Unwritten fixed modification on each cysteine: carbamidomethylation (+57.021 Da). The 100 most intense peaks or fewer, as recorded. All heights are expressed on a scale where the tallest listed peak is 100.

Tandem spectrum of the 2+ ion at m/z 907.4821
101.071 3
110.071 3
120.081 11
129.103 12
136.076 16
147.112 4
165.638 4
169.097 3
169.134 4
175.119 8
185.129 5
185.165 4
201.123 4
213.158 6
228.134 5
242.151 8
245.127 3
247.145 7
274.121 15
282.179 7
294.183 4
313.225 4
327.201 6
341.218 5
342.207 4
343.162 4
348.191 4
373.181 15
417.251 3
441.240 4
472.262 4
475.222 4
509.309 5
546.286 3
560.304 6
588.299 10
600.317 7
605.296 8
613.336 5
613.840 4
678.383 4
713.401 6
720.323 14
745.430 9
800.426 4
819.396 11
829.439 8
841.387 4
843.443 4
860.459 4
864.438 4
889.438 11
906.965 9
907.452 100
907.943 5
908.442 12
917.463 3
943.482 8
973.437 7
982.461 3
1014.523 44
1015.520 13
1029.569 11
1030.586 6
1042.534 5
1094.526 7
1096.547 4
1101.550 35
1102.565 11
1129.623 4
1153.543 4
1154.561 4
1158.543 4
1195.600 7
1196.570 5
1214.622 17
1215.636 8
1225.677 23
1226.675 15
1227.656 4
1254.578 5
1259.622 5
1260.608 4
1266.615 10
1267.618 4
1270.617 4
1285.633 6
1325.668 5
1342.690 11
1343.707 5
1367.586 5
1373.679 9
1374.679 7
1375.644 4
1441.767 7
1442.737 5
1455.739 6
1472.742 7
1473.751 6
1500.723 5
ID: LCVVQLSPGDGTADIIR
Est. probability: 0.99
Molecular formula: C77H132N22O26S
Matched intensity: 26%
Backbone bonds with an ion: 10 of 16
Neutral mass: 1812.950 Da
Peak labels:
101.071  imm(Q)
175.119  y1
274.121  b2
327.201  int VVQ
341.218  int VQL
472.262  b4
600.317  b5
713.401  b6
745.430  y7
800.426  b7
860.459  y8
917.463  y9
1014.523  y10
1015.520  y10 M+1
1101.550  y11
1214.622  y12
1215.636  y12 M+1
1325.668  y13-NH3
1342.690  y13
1441.767  y14
Likely co-fragmented peptide: VFIGLENVNPDNLTAAK (2+), giving y1 147.112, b2 247.145, b4 417.251, y8 829.439, y9 943.482, y12 1285.633, y14 1455.739

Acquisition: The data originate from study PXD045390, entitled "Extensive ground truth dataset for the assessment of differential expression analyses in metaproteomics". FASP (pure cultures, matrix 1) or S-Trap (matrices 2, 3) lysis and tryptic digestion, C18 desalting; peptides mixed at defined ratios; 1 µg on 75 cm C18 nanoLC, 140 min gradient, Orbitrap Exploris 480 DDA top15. The enzyme used for digestion was trypsin. Instrument and fragmentation method: Orbitrap Exploris 480, HCD.